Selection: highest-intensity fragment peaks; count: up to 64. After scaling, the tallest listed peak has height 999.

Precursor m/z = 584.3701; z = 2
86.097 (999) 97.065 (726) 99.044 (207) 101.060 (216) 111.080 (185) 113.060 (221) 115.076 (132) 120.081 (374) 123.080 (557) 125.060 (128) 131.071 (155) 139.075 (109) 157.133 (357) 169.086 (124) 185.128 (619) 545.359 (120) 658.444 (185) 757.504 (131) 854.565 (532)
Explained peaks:
- imm L/I, 86.097
- b2, 185.128
- y8, 854.565
- a2, 157.133
- y6, 658.444
- y7, 757.504
- y5, 545.359
Peptide call: LAEPVLTALLK
Conf.: 99%
Mods: none; Formula: C55H98N12O15; Precursor error: -1.6 ppm; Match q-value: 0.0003; Species: Chlamydomonas reinhardtii; Order not shown by the fragments: L1-A2, T7-K11

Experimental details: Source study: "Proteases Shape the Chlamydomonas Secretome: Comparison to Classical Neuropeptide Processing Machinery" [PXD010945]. Sample source (organism): Chlamydomonas reinhardtii. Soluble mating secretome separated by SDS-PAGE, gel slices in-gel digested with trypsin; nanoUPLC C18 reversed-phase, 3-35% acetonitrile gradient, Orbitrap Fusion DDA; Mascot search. Recorded for this sample: material: soluble secretome of mating gametes; extract: SDS-PAGE gel slice, tryptic digest. Proteolysis: trypsin. Recorded on Orbitrap Fusion.